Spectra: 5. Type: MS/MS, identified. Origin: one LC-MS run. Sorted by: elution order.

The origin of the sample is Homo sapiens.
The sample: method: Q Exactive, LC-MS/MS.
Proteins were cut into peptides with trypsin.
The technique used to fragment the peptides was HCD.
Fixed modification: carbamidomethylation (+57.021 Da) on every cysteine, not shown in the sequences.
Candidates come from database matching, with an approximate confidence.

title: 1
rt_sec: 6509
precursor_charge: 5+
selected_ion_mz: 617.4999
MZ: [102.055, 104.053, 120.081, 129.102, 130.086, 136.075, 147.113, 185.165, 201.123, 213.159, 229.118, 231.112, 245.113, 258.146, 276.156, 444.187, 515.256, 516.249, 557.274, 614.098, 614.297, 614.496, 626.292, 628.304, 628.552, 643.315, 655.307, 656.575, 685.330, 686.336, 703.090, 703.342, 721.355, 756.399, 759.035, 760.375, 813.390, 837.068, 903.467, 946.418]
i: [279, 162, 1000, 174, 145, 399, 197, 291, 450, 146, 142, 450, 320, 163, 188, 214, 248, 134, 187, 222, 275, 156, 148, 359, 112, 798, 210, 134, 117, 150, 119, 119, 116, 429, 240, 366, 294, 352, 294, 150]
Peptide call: QFADIAYNYRHGQPIPRVEYMEEEK [90%]
Bond coverage: 7 of 24
Peak labels: {"102.055": "immonium E", "104.053": "immonium M", "120.081": "immonium F", "129.102": "y1-H2O", "130.086": "y1-NH3", "136.075": "immonium Y", "147.113": "y1", "201.123": "int. DI-CO", "229.118": "int. DI", "258.146": "y2-H2O", "276.156": "y2", "444.187": "b4-H2O", "557.274": "b5-H2O", "614.098": "p-NH3^5+", "614.297": "p-NH3^5+ 13C", "614.496": "p-NH3^5+ 13C2", "628.304": "b6-H2O", "655.307": "y10^2+", "703.342": "y11-NH3^2+", "759.035": "y18^3+", "760.375": "y12^2+", "813.390": "y19^3+", "837.068": "y20^3+"}
Probable co-eluting peptide: LVSQEEMEFIQRGGPE/3 at m/z 616.97, with b2 213.159, y2 245.113, y5 515.256, y6 643.315, b6 686.336, y7 756.399, y8 903.467, b8 946.418

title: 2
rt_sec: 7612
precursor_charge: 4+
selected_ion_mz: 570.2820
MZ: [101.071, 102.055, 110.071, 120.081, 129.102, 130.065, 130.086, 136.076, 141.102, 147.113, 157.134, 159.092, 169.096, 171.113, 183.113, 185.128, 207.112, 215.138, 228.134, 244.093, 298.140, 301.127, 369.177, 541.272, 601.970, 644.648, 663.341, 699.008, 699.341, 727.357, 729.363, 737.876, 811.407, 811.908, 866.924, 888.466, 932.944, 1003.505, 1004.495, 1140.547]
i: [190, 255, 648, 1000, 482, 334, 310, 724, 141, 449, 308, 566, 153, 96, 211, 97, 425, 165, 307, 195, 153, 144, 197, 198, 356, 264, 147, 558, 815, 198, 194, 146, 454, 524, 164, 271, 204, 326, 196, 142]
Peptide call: INWDQPAEAIHN[Deamidated]WIRGNDK [85%]; else something else [15%]
Bond coverage: 8 of 18
Peak labels: {"101.071": "immonium Q", "102.055": "immonium E", "110.071": "immonium H", "129.102": "y1-H2O", "130.086": "y1-NH3", "147.113": "y1", "159.092": "immonium W", "228.134": "b2", "298.140": "int. PAE", "369.177": "int. PAEA", "541.272": "y14^3+", "727.357": "y12^2+", "811.407": "y14^2+", "811.908": "y14^2+ 13C", "866.924": "y15-NH3^2+", "888.466": "y7", "932.944": "y16^2+", "1003.505": "y8", "1140.547": "y9"}

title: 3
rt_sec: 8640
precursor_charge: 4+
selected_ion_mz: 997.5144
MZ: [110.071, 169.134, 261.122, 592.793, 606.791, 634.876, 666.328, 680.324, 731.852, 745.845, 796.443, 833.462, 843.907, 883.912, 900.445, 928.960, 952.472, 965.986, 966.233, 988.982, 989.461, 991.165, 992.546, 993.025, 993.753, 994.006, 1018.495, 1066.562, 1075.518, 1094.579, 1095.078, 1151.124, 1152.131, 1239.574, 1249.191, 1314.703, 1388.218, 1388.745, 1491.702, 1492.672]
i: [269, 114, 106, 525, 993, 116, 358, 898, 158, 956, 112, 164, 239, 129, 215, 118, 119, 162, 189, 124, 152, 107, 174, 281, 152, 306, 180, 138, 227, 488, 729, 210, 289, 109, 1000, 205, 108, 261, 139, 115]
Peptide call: YQRVELNDGHFMPVLGFGTYAPPEVPRNRAVEVTK [90%]
Bond coverage: 10 of 34
Peak labels: {"110.071": "immonium H", "606.791": "b10^2+", "634.876": "y11^2+", "680.324": "b11^2+", "745.845": "b12^2+", "796.443": "y14^2+", "843.907": "b14^2+", "900.445": "b15^2+", "928.960": "b16^2+", "1018.495": "b8", "1075.518": "b9", "1094.579": "y20^2+", "1095.078": "y20^2+ 13C", "1151.124": "y21^2+", "1249.191": "y23^2+", "1314.703": "y24^2+"}

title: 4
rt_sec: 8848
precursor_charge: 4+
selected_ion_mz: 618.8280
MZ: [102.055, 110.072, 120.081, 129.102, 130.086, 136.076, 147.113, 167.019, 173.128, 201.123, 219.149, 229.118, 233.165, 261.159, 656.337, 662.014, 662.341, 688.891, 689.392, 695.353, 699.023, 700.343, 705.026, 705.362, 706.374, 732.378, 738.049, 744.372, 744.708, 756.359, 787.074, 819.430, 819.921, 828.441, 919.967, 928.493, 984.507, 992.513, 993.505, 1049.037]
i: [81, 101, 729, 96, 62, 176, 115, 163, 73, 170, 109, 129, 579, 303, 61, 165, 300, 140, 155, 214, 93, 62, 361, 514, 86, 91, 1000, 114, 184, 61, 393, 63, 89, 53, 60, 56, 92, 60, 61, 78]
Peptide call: IFVEESIYDEFVRRSVERAK [90%]
Bond coverage: 7 of 19
Peak labels: {"102.055": "immonium E", "120.081": "immonium F", "129.102": "y1-H2O", "130.086": "y1-NH3", "136.076": "immonium Y", "147.113": "y1", "201.123": "y2-NH3", "229.118": "int. VE", "233.165": "a2", "261.159": "b2", "662.014": "y16^3+", "688.891": "y11^2+", "689.392": "y6", "705.026": "y17^3+", "705.362": "y17^3+ 13C", "738.049": "y18^3+", "787.074": "y19^3+", "819.430": "y13-NH3^2+", "992.513": "y16^2+"}

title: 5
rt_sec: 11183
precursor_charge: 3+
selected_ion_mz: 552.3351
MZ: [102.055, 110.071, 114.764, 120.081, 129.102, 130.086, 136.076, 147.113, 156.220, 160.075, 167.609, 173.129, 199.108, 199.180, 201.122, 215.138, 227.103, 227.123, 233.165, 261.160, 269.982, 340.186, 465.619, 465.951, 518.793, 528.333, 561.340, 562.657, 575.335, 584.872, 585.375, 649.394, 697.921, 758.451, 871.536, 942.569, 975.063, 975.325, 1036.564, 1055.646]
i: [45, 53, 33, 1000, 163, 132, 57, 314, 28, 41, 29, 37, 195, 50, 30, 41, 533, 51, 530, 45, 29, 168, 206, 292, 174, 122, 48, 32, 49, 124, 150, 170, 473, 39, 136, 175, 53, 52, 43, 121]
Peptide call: FLPEILALQRDLVK [99%]
Bond coverage: 8 of 13
Peak labels: {"102.055": "immonium E", "120.081": "immonium F", "129.102": "y1-H2O", "130.086": "y1-NH3", "147.113": "y1", "199.108": "int. PE-CO", "227.103": "int. PE", "233.165": "a2", "261.160": "b2", "340.186": "int. LPE", "465.619": "y12^3+", "465.951": "y12^3+ 13C", "528.333": "y9^2+", "584.872": "y10^2+", "585.375": "y10^2+ 13C", "649.394": "y11^2+", "697.921": "y12^2+", "758.451": "y6", "871.536": "y7", "942.569": "y8", "1055.646": "y9"}